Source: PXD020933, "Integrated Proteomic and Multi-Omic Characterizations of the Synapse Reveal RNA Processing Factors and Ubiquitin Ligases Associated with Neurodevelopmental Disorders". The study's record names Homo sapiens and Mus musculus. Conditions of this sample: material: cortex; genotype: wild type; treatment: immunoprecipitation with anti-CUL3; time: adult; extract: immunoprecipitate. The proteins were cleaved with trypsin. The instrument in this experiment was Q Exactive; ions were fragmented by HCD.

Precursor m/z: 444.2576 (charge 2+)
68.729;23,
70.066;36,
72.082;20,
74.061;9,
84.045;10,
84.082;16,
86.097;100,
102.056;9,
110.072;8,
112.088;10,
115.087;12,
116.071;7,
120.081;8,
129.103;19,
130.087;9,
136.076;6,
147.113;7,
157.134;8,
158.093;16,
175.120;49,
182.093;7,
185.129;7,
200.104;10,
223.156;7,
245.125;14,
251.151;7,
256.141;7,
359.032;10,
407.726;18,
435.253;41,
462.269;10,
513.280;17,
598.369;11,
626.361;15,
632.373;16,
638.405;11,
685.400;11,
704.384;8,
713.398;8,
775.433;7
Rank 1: RVEQLSR - 50% or QRIDISR - 5%
Fragment assignments, taking the likeliest candidate: 175.120 (y1), 513.280 (b4), 626.361 (b5), 713.398 (b6), 158.093 (y1-NH3), 245.125 (y2-NH3), 598.369 (a5), 685.400 (a6), 435.253 (precursor-H2O^2), 72.082 (Imm-V), 84.045 (Imm-E-H2O), 86.097 (Imm-L/I), 102.056 (Imm-E), 112.088 (Imm-R-NH3)